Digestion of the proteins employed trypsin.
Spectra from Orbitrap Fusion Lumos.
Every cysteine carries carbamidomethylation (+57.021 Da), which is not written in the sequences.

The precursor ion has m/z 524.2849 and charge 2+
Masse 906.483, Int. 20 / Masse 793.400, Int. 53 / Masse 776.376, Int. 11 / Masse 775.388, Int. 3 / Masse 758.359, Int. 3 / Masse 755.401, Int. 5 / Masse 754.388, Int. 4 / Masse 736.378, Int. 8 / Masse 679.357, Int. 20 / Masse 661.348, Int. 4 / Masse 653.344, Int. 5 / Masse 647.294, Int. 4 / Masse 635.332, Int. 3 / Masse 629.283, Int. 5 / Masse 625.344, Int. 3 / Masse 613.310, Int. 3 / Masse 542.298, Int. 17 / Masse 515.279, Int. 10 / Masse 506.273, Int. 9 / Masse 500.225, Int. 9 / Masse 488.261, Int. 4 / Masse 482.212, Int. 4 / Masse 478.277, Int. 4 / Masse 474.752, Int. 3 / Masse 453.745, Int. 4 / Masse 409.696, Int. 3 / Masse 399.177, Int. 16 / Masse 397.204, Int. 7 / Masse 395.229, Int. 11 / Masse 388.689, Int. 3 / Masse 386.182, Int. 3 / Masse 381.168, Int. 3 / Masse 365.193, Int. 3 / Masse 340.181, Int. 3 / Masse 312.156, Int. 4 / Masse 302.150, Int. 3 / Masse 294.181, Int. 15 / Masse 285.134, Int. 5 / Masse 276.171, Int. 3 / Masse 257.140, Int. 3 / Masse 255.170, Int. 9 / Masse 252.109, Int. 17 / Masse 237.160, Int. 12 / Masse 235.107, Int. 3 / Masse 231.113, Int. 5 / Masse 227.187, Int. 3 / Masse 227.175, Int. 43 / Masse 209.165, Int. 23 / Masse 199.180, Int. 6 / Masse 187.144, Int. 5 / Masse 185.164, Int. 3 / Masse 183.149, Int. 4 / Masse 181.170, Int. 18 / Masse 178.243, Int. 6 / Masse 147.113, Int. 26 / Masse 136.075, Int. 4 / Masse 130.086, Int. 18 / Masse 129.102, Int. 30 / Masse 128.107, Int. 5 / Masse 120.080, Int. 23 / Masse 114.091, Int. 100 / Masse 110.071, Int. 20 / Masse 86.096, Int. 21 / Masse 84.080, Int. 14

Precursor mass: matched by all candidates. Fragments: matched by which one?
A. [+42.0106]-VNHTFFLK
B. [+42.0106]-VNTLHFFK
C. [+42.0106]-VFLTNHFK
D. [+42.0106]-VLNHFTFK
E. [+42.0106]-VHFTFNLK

Final answer: D, [+42.0106]-VLNHFTFK. Ion types: b and y; matched: 3 for A, 5 for B, 5 for C, 14 for D and 3 for E.

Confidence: highly likely, 85%
What each peak is: 147.113 y1, 294.181 y2, 395.229 y3, 542.298 y4, 679.357 y5, 340.181 y5 2+, 793.400 y6, 397.204 y6 2+, 906.483 y7, 453.745 y7 2+, 255.170 b2, 506.273 b4, 653.344 b5, 754.388 b6, 129.102 y1-H2O, 130.086 y1-NH3, 276.171 y2-H2O, 661.348 y5-H2O, 775.388 y6-H2O, 776.376 y6-NH3, 388.689 y6-NH3 2+, 237.160 b2-H2O, 488.261 b4-H2O, 635.332 b5-H2O, 736.378 b6-H2O, 114.091 a1, 227.175 a2, 478.277 a4, 625.344 a5, 515.279 parent-H2O 2+, 252.109 int. NH, 257.140 int. HF-CO, 285.134 int. HF, 365.193 int. LNH, 386.182 int. HFT, 399.177 int. NHF, 500.225 int. NHFT, 84.080 imm(K-NH3), 86.096 imm(L/I), 110.071 imm(H), 120.080 imm(F)